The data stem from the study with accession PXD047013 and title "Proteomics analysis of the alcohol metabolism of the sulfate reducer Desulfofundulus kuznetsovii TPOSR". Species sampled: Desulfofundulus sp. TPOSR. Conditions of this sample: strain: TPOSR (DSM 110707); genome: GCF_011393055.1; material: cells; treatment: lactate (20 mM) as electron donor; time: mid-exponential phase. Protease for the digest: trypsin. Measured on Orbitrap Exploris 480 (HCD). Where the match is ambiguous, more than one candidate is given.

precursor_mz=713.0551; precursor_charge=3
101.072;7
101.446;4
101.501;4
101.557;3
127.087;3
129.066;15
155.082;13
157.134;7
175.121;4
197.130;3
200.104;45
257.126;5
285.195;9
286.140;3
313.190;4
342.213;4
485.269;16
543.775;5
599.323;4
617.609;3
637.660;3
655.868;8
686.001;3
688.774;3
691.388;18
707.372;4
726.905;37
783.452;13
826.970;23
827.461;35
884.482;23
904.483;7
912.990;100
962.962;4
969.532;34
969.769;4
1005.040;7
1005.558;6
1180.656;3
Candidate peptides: {"GAALGDSIAAILDFAGYRVTR": "almost certain, 99%"}
Modified residues: none
Mass error: +5.0 ppm
Precursor neutral mass: 2136.143 Da
Residues the ladder does not order: G1-A2, L12-D13, F14-T20
Fragment annotation:
101.07,a2
129.07,b2
175.12,y1
200.10,b3
285.20,a4
286.14,internal-LGD
313.19,b4
485.27,y8 2+
599.32,y10 2+
655.87,y11 2+
691.39,y12 2+
707.37,precursor-NH3 3+
726.91,y13 2+
783.45,y14 2+
826.97,y15 2+
884.48,y16 2+
904.48,y17-NH3 2+
912.99,y17 2+
969.53,y8
1005.04,y19 2+